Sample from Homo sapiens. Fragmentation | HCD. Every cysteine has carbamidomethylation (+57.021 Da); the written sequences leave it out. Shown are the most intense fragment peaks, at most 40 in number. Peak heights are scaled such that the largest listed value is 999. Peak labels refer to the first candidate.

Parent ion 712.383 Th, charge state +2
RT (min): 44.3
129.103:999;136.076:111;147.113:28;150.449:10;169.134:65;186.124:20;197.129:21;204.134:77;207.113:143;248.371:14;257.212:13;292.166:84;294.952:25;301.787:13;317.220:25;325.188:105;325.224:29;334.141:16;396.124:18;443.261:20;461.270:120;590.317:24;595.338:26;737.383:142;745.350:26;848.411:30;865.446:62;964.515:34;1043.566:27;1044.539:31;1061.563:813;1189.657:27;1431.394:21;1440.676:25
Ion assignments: 147.113 = y1, 204.134 = y2, 317.220 = y3, 461.270 = y5, 590.317 = y6, 737.383 = y7, 865.446 = y8, 964.515 = y9, 1061.563 = y10, 1189.657 = y11, 595.338 = y11 2+, 129.103 = y1-H2O, 186.124 = y2-H2O, 443.261 = y5-H2O, 848.411 = y8-NH3, 1043.566 = y10-H2O, 1044.539 = y10-NH3, 207.113 = a2, 169.134 = internal PV-CO, 197.129 = internal PV, 292.166 = internal YK, 325.188 = internal PVQ, 325.224 = internal KPV, 334.141 = internal FEG, 136.076 = immonium Y
Potential peptides:
- AYKPVQFEGSLGK (confidence 99%)
Modifications: none
Elemental formula: C66H102N16O19
Theoretical neutral mass: 1422.7507 Da
Intensity explained: 95%
Bond coverage: 10 of 12
From protein: Protein PAT1 homolog 1 (PATL1, Q86TB9)
Position in protein: 472-484
Observed mass: 1422.751 Da
Order taken from the database: A1-Y2, G9-S10